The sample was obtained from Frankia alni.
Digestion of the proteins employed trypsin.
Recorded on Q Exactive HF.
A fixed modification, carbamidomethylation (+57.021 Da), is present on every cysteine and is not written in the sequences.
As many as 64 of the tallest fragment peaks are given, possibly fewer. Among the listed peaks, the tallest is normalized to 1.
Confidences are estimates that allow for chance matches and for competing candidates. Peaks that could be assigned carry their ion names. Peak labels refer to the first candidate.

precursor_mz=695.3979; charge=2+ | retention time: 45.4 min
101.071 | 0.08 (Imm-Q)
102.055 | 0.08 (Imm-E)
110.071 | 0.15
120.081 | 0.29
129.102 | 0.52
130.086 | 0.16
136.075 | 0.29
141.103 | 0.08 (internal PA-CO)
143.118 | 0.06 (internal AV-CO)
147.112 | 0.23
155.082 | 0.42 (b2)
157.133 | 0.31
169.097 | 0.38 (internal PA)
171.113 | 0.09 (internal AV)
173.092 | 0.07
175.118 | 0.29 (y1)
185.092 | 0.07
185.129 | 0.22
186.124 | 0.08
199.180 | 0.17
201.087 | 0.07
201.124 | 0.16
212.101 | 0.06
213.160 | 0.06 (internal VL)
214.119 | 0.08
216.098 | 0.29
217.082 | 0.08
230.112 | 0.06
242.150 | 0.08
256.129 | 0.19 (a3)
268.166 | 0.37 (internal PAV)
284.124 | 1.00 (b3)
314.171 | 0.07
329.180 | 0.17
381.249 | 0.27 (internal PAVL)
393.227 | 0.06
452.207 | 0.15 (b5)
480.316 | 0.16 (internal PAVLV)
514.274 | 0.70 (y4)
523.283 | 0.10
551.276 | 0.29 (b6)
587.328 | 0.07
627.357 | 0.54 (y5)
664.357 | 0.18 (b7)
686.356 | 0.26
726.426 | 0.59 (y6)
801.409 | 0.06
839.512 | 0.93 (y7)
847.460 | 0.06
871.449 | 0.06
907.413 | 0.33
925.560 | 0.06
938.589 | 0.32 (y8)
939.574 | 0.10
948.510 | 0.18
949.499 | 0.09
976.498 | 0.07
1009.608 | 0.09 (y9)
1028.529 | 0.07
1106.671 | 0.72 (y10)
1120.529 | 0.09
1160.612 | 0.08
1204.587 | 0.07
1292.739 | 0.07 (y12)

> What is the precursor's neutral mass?
From (m/z − 1.00728) × 2 we get 1388.781 Da.

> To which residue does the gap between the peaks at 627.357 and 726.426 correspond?
A difference of 99.069 is observed; it matches valine (V), residue mass 99.068.

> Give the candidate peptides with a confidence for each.
PGEPAVLVLPQNR
Estimated probability: 0.99

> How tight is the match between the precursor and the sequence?
The deviation from the calculated m/z of 695.3961 is +2.6 ppm.

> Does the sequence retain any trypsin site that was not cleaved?
No missed sites.

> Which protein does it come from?
Cytochrome c oxidase subunit 2 (cyoA, Q0RFI0), residues 154 to 166.

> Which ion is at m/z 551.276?
Peak m/z 551.276 -> b6: the first 6 residues (PGEPAV), charge 1+.